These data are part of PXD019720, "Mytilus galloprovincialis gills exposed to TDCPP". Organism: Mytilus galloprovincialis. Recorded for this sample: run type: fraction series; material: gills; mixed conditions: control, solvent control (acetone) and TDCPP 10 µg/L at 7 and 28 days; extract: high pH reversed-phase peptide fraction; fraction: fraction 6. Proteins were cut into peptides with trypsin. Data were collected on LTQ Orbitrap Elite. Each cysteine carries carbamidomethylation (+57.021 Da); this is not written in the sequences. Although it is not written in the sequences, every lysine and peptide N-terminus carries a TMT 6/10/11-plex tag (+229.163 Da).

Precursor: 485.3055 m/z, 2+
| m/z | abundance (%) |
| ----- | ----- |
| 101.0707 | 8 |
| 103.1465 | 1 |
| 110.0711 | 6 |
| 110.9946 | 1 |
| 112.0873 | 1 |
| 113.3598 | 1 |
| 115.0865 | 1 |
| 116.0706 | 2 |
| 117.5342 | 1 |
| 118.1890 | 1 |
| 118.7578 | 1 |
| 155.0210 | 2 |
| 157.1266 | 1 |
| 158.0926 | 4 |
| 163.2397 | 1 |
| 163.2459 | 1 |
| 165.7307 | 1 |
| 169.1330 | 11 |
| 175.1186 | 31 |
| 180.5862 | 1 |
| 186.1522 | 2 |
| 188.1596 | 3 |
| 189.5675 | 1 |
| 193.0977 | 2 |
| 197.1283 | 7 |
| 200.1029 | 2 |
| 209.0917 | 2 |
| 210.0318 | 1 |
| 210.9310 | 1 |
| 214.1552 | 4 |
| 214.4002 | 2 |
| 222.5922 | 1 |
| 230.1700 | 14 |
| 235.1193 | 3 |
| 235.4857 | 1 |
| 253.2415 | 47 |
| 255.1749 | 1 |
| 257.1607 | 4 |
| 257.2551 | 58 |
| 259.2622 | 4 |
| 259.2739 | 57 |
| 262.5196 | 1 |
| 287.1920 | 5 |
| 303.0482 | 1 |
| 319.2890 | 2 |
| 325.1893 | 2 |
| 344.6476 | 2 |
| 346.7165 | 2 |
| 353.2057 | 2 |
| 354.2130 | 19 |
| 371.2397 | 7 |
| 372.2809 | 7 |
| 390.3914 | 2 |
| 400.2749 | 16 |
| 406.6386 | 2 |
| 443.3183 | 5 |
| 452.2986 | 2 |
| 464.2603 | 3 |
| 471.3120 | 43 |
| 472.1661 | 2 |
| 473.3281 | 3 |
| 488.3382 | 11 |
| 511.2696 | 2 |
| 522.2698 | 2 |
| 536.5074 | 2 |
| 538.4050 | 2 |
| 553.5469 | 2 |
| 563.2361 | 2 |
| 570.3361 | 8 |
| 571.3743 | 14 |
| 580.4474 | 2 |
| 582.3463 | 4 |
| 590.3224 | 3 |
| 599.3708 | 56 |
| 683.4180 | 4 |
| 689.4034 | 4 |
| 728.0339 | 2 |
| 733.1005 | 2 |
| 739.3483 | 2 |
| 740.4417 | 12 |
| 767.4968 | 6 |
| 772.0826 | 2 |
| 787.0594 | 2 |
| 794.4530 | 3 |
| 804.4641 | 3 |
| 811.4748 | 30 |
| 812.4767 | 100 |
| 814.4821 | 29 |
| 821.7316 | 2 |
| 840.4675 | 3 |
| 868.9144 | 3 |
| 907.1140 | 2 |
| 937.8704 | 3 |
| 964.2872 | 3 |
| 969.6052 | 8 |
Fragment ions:
ion	m/z
y1	175.1186
y3	371.2397
y5	570.3361
y6	683.4180
b1	287.1920
b2	400.2749
b3	471.3120
b4	599.3708
y1-NH3	158.0926
y2-NH3	257.1607
y3-NH3	354.2130
b4-NH3	582.3463
a2	372.2809
a3	443.3183
a4	571.3743
prec	969.6052
int. QPV	325.1893
imm Q	101.0707
imm R-NH3	112.0873
whole tag	230.1700
Best hit: GLAQPVR [favoured]
Precursor neutral mass: 968.596 Da